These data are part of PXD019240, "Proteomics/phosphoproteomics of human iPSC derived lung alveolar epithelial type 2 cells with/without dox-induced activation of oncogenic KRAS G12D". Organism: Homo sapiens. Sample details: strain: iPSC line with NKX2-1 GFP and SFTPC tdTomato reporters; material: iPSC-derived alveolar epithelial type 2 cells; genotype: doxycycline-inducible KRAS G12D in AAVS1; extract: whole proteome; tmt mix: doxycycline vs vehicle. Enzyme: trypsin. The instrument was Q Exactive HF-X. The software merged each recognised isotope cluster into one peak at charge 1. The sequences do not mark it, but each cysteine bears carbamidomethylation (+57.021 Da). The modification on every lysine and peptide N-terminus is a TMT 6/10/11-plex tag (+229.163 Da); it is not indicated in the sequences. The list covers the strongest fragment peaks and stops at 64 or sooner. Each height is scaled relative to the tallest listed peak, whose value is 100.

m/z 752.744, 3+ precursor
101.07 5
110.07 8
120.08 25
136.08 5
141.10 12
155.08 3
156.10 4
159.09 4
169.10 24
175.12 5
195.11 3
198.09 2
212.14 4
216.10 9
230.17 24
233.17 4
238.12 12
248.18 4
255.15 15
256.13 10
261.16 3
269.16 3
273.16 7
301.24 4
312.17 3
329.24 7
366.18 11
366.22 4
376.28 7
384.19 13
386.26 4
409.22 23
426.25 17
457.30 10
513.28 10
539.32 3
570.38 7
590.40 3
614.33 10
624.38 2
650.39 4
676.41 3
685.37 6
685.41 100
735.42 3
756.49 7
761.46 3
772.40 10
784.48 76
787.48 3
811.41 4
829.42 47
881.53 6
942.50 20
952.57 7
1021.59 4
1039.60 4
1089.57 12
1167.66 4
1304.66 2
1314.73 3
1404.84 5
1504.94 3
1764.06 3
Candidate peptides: {"VGALDVPASQFLGSATSPGPR": "99%"}
Modified residues: only the fixed ones
Molecular formula: C97[13C]4H163N26[15N]O31
Explained intensity: 85%
Protein match: Tuberin (TSC2, P49815)
Location: 1139-1159
Taxon: Homo sapiens
Measured neutral mass: 2255.210 Da
Residues the ladder does not order: P18-P20
Identified fragments: 175.12 is y(1); 426.25 is y(4); 513.28 is y(5); 614.33 is y(6); 685.37 is y(7); 772.40 is y(8); 829.42 is y(9); 942.50 is y(10); 1089.57 is y(11); 1304.66 is y(13); 329.24 is b(1); 386.26 is b(2); 457.30 is b(3); 570.38 is b(4); 685.41 is b(5); 784.48 is b(6); 881.53 is b(7); 952.57 is b(8); 1039.60 is b(9); 1167.66 is b(10); 1314.73 is b(11); 255.15 is y(2)-NH3; 312.17 is y(3)-NH3; 409.22 is y(4)-NH3; 811.41 is y(9)-H2O; 1021.59 is b(9)-H2O; 301.24 is a(1); 756.49 is a(6); 141.10 is PA-CO internal; 155.08 is PG internal; 169.10 is PA internal; 198.09 is SQ-H2O internal; 216.10 is SQ internal; 233.17 is FL-CO internal; 238.12 is PAS-H2O internal; 256.13 is PAS internal; 261.16 is FL internal; 384.19 is PASQ internal; 101.07 is imm Q; 120.08 is imm F; 230.17 is whole tag